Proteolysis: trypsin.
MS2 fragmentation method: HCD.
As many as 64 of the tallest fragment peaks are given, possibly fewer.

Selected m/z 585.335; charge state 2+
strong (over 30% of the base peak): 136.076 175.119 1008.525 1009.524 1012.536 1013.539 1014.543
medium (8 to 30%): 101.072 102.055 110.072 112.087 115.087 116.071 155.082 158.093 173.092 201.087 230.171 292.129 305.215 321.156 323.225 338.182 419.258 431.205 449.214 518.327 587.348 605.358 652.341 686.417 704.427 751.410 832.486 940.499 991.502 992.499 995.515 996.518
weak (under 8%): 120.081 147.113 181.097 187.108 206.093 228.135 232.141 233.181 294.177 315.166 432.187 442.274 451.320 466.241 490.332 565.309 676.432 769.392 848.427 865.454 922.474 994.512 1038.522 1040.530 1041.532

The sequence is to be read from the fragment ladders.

The precursor has m/z 585.335 and charge 2+, which gives a neutral mass of 1168.655 Da.

y series, reading in from the C-terminus, initial value water plus a proton (19.018):
y1 175.119: +156.101 = R
y2 338.182: +163.063 = Y
y3 466.241: +128.059 = Q
y4 565.309: +99.068 = V
y5 652.341: +87.032 = S
y6 751.410: +99.069 = V
Step from the last y ion to MH+: 418.25 = N with the terminal +304.21

b series, read from the N-terminus, beginning at a proton (1.007):
b1 419.258: +418.251 = N with the terminal +304.21
b2 518.327: +99.069 = V
b3 605.358: +87.031 = S
b4 704.427: +99.069 = V
b5 832.486: +128.059 = Q
From the final b ion to the whole peptide (MH+ minus water): 319.17 = a mass that would fit R + Y

The assignment is (tmtpro)-NVSVQYR, and calculation gives its mass as 1168.653 Da.

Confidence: 0.99
Ion assignments: 175.119 [y1]; 136.076 [imm. Y]; 605.358 [b3]; 158.093 [y1-17]; 419.258 [b1]; 704.427 [b4]; 832.486 [b5]; 518.327 [b2]; 321.156 [y2-17]; 587.348 [b3-18]; 305.215 [cleaved tag]; 101.072 [imm. Q]; 112.087 [imm. R-17]; 652.341 [y5]; 338.182 [y2]; 751.410 [y6]; 449.214 [y3-17]; 686.417 [b4-18]; 466.241 [y3]; 676.432 [a4]; 490.332 [a2]; 315.166 [int(SVQ)]; 565.309 [y4]